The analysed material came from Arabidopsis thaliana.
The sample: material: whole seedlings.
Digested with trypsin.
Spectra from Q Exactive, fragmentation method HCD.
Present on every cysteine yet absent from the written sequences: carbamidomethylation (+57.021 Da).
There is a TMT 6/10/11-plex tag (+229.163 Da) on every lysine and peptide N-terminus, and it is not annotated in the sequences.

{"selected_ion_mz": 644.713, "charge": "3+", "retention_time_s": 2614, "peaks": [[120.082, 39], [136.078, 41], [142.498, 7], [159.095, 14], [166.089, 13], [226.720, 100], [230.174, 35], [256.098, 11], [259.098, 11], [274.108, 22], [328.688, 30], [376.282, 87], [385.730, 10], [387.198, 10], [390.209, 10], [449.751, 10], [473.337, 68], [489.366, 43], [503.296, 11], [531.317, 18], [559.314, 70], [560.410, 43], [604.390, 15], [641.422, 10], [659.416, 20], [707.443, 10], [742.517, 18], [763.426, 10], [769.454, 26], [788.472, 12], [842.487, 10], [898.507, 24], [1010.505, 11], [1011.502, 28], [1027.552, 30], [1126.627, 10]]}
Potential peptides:
1) SGNAPLEEVVM(+15.99)ALK - 99%
Modifications: oxidation on M11; Elemental formula: C79[13C]8H148N18[15N]2O26S; Cleavages seen: 9 of 13; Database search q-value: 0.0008; Measured neutral mass: 1931.117 Da; Order taken from the database: S1-A4, P5-L6
What each peak is:
y1	376.282
b4	559.314
y2	489.366
y3	560.410
intact tag	230.174
b8	1027.552
b6	769.454
b7	898.507
y5-64	742.517
a4	531.317
b8-17	1010.505
y4	707.443
b9	1126.627